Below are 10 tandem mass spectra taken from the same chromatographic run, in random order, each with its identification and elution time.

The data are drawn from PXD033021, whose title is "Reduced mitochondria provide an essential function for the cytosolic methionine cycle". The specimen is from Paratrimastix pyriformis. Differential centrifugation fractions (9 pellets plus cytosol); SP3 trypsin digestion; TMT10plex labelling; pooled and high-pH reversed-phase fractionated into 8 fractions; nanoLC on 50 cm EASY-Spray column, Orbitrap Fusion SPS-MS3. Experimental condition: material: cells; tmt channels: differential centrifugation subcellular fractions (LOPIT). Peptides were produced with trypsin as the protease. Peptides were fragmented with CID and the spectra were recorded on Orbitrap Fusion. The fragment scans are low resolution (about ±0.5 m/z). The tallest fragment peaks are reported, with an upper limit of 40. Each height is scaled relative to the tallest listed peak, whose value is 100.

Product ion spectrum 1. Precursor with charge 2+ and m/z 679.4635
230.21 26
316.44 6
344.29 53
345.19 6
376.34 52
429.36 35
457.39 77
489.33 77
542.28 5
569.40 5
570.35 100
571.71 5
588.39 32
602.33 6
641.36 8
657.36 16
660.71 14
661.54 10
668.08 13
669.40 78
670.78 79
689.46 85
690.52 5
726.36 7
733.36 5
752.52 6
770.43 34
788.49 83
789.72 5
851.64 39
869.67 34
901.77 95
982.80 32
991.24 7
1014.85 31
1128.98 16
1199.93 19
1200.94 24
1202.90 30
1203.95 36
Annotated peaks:
376.34,y1
489.33,y2
588.39,y3
689.46,y4
788.49,y5
901.77,y6
1014.85,y7
344.29,b1
457.39,b2
570.35,b3
669.40,b4
770.43,b5
869.67,b6
982.80,b7
752.52,b5-H2O
851.64,b6-H2O
316.44,a1
429.36,a2
542.28,a3
641.36,a4
670.78,precursor-H2O 2+
690.52,y4 isotope
Possible peptides: {"(tmt)-NILVTVLK(tmt)": "99%"}
Recorded at 121.3 min

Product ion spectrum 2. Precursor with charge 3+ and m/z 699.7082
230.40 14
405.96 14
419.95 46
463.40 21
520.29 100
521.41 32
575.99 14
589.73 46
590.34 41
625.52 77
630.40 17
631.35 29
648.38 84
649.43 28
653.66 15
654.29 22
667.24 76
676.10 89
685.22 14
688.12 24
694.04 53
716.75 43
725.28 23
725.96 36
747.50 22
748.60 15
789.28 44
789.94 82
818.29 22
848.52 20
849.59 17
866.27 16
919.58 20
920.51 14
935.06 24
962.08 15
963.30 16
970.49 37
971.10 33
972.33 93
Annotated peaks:
463.40,y2
520.29,y3
648.38,y4
747.50,y5
848.52,y6
919.58,y7
866.27,y14 2+
419.95,b5 2+
589.73,b8 2+
625.52,b9 2+
676.10,b10 2+
725.28,b11 2+
789.28,b12 2+
818.29,b13 2+
631.35,y4-NH3
630.40,y10 2+ or y4-H2O
694.04,precursor-H2O 3+
521.41,y3 isotope
649.43,y4 isotope
920.51,y7 isotope
Possible peptides: {"(tmt)-HGREEPNEATVQGSK(tmt)": "99%"}
Recorded at 37.0 min

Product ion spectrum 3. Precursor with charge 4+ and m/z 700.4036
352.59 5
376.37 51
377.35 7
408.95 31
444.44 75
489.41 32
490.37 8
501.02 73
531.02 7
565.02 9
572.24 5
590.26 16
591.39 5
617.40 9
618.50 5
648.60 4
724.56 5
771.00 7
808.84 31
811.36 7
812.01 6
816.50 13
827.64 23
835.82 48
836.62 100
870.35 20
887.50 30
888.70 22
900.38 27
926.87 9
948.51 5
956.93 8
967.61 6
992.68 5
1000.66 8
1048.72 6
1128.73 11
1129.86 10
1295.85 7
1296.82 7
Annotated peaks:
376.37,y1
489.41,y2
617.40,y3
531.02,y7 2+
835.82,y13 2+
900.38,y14 2+
956.93,y15 2+
1048.72,y17 2+
590.26,b4
816.50,b6
408.95,b6 2+
887.50,b7
444.44,b7 2+
1000.66,b8
501.02,b8 2+
1128.73,b9
565.02,b9 2+
1296.82,b11
870.35,b15 2+
926.87,b16 2+
572.24,b4-H2O
377.35,y1 isotope
490.37,y2 isotope
591.39,b4 isotope
1129.86,b9 isotope
Possible peptides: {"(tmt)-SASDLLALQPAETLVINESQLK(tmt)": "99%"}
Recorded at 155.0 min

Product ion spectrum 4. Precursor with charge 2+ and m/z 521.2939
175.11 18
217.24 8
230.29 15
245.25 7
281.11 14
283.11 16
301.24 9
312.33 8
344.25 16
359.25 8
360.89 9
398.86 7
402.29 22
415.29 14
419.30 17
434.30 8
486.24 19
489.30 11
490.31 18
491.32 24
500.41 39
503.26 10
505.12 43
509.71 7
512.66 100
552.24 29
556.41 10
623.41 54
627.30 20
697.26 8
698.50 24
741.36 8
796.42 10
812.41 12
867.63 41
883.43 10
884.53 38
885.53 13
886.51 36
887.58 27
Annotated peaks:
175.11,y1
419.30,y3
490.31,y4
627.30,y5
698.50,y6
344.25,b1
415.29,b2
552.24,b3
623.41,b4
312.33,b4 2+
360.89,b5 2+
867.63,b6
434.30,b6 2+
402.29,y3-NH3
512.66,precursor-H2O 2+
Possible peptides: {"(tmt)-NAHAPFR": "99%"}
Recorded at 35.4 min

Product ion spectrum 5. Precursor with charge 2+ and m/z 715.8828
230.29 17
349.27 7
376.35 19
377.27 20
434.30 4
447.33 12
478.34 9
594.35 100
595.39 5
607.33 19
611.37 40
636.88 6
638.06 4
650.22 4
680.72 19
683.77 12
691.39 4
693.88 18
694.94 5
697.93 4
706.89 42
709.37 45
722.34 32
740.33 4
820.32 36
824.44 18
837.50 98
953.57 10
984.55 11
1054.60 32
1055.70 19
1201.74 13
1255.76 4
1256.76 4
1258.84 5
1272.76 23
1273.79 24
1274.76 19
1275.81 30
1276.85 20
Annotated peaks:
376.35,y1
447.33,y2
594.35,y3
709.37,y4
824.44,y5
953.57,y6
1054.60,y7
377.27,b1
478.34,b2
607.33,b3
722.34,b4
837.50,b5
984.55,b6
691.39,y4-H2O
349.27,a1
706.89,precursor-H2O 2+
595.39,y3 isotope
1055.70,y7 isotope
Possible peptides: {"(tmt)-FTEDDFAK(tmt)": "99%"}
Recorded at 94.6 min

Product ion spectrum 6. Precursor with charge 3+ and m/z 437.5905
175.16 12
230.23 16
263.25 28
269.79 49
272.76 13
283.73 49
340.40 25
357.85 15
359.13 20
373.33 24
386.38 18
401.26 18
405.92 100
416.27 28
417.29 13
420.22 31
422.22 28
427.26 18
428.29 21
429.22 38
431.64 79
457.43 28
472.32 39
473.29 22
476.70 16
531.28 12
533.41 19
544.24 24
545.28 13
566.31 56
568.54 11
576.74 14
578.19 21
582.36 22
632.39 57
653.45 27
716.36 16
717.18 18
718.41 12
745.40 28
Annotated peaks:
175.16,y1
359.13,y3
472.32,y4
632.39,y5
745.40,y6
373.33,y6 2+
429.22,b2
566.31,b3
283.73,b3 2+
340.40,b4 2+
420.22,b5 2+
476.70,b6 2+
533.41,b7 2+
401.26,a2
431.64,precursor-H2O 3+
Possible peptides: {"(tmt)-QAHLC(cam)ILAR": "99%"}
Recorded at 62.8 min

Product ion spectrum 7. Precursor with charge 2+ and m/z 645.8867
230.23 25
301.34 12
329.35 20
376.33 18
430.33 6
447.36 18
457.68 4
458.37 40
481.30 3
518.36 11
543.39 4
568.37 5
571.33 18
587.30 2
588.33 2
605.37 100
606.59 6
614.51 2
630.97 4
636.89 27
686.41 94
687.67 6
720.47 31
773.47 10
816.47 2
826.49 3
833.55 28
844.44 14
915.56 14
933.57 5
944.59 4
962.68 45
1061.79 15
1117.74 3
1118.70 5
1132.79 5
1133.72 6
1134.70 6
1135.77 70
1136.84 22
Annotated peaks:
376.33,y1
447.36,y2
518.36,y3
605.37,y4
720.47,y5
833.55,y6
962.68,y7
329.35,b1
458.37,b2
571.33,b3
686.41,b4
773.47,b5
844.44,b6
915.56,b7
587.30,y4-H2O
944.59,y7-H2O
826.49,b6-H2O
301.34,a1
543.39,a3
636.89,precursor-H2O 2+
Possible peptides: {"(tmt)-VEIDSAAK(tmt)": "99%"}
Recorded at 73.9 min

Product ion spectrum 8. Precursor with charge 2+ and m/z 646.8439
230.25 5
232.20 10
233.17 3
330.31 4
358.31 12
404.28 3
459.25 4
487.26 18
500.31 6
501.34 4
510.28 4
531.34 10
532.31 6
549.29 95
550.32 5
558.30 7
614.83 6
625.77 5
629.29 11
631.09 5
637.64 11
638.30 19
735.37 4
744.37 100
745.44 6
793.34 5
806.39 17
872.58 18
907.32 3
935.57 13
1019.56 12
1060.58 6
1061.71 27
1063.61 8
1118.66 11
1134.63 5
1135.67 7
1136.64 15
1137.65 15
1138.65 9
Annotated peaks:
549.29,y4
735.37,y6
806.39,y7
935.57,y8
358.31,b1
487.26,b2
558.30,b3
629.29,b4
744.37,b5
872.58,b6
1019.56,b7
1118.66,b8
404.28,y3-NH3
531.34,y4-H2O
330.31,a1
459.25,a2
637.64,precursor-H2O 2+
550.32,y4 isotope
745.44,b5 isotope
Possible peptides: {"(tmt)-QEAADQFVR": "99%"}
Recorded at 62.6 min

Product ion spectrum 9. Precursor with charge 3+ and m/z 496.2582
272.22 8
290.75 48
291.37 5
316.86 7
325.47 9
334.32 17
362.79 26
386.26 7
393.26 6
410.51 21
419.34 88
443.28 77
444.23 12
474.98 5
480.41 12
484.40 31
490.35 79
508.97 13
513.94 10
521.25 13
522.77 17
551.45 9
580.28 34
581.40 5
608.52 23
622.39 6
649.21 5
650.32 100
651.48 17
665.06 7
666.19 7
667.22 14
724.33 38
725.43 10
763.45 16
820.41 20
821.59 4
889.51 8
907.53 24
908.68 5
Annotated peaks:
272.22,y2
386.26,y3
443.28,y4
580.28,y5
290.75,y5 2+
667.22,y6
334.32,y6 2+
724.33,y7
362.79,y7 2+
419.34,y8 2+
393.26,b1
521.25,b2
650.32,b3
763.45,b4
820.41,b5
907.53,b6
522.77,b7 2+
551.45,b8 2+
608.52,b9 2+
649.21,y6-H2O
889.51,b6-H2O
513.94,b7-H2O 2+
622.39,a3
490.35,precursor-H2O 3+
444.23,y4 isotope
581.40,y5 isotope
651.48,b3 isotope
725.43,y7 isotope
821.59,b5 isotope
908.68,b6 isotope
Possible peptides: {"(tmt)-YQELGSHGNPR": "99%"}
Recorded at 41.9 min

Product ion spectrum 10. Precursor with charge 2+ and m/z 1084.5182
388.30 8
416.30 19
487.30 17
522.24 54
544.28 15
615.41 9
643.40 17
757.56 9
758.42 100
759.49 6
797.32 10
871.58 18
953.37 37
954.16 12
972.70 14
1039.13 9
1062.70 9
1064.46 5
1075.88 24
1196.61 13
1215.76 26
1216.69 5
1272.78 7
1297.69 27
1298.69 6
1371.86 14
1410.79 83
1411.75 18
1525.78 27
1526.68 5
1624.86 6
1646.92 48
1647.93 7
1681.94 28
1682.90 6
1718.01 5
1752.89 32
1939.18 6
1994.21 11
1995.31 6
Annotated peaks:
522.24,y4
797.32,y6
953.37,y8
1196.61,y10
1297.69,y11
1410.79,y12
1525.78,y13
1624.86,y14
1681.94,y15
1752.89,y16
416.30,b1
487.30,b2
544.28,b3
643.40,b4
758.42,b5
871.58,b6
972.70,b7
1215.76,b9
1272.78,b10
1371.86,b11
1646.92,b13
1718.01,b14
1994.21,b16
1064.46,y9-H2O
388.30,a1
615.41,a4
1075.88,precursor-H2O 2+
759.49,b5 isotope
1216.69,b9 isotope
1298.69,y11 isotope
1411.75,y12 isotope
1526.68,y13 isotope
1647.93,b13 isotope
1682.90,y15 isotope
1995.31,b16 isotope
Possible peptides: {"(tmt)-WAGVDITNEGVC(cam)DAFER": "99%"}
Recorded at 126.5 min